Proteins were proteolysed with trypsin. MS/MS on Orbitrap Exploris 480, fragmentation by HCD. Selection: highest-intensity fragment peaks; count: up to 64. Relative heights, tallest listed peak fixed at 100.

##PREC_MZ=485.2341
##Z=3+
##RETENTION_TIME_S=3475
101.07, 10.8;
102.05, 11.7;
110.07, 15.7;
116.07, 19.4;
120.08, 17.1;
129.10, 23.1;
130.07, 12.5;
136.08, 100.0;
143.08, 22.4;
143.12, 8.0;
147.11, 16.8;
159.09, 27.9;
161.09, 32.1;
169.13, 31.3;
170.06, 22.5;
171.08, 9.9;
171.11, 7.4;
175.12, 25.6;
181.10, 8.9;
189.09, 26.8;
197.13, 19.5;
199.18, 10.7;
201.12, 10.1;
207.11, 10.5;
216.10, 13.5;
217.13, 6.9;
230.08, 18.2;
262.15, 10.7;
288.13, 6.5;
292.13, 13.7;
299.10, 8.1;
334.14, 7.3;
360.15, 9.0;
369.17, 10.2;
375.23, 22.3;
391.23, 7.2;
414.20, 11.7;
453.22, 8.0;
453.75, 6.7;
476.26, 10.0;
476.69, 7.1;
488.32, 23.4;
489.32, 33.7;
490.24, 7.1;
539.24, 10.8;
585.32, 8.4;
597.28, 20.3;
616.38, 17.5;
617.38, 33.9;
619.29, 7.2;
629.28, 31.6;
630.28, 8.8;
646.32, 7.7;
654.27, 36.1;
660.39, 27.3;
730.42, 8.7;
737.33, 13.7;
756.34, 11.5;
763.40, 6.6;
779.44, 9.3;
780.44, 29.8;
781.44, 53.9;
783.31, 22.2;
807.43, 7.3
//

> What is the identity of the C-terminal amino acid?
Arginine (R)

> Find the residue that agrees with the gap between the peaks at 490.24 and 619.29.
The gap equals 129.05 and corresponds to glutamate (E), which has a residue mass of 129.04.

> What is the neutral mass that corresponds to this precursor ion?
Taking the proton mass 1.00728 off the m/z and then multiplying by 3 gives 1452.680 Da.

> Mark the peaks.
[(175.12, "y1 +R"), (490.24, "y4 +APM(ox)"), (619.29, "y5 +E"), (756.34, "y6 +H"), (414.20, "y7++ +A"), (629.28, "y11++"), (197.13, "b2 +VP"), (597.28, "y11-CH4SO++"), (169.13, "a2"), (102.05, "imm E"), (110.07, "imm H"), (120.08, "imm F")]

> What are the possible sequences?
VPPFDAAHEAPM(ox)R
Confidence: confident, 99%
Lower-ranked matches: nothing close
Another precursor seems to contribute: STYQILSR/2 at m/z 484.26, with b2 189.09, y2 262.15, y3 375.23, y4 488.32, y5 616.38, y6 779.44